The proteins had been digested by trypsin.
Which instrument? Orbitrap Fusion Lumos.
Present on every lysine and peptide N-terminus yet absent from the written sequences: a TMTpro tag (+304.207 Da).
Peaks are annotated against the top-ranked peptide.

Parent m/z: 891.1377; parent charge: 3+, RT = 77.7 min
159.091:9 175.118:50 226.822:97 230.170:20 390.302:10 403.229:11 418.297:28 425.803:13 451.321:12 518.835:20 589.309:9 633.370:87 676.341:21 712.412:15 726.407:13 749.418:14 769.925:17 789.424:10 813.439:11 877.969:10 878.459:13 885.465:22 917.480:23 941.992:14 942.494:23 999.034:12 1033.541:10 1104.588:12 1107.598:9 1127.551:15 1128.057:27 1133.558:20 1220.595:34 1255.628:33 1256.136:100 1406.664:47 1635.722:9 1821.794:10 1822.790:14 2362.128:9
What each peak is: 175.118 y_1 +R | 403.229 y_3 +LD | 589.309 y_4 +W | 676.341 y_5 +S | 789.424 y_6 +L | 917.480 y_7 +Q | 1133.558 y_9 +SE | 1220.595 y_10 +S | 1406.664 y_11 +W | 1635.722 y_13 +ND | 1821.794 y_15 +GE | 1127.551 y_16^2+ +K | 418.297 b_1 +I | 425.803 b_2^2+ +K | 518.835 b_4^2+ +GE | 633.370 b_6^2+ +ND | 726.407 b_7^2+ +W | 769.925 b_8^2+ +S | 813.439 b_9^2+ +S | 877.969 b_10^2+ +E | 941.992 b_11^2+ +Q | 1033.541 b_13-NH3^2+ | 390.302 a_1 | 885.465 precursor-NH3^3+ | 159.091 imm W | 942.494 b_11^2+ isotope | 1128.057 y_16^2+ isotope | 1822.790 y_15 isotope
Putative peptide: IKGENDWSSEQLSWLDR (confidence 0.99)
Formula: C106[13C]14H185N27[15N]4O37; Theoretical neutral mass: 2670.3899 Da; Precursor mass error: +0.5 ppm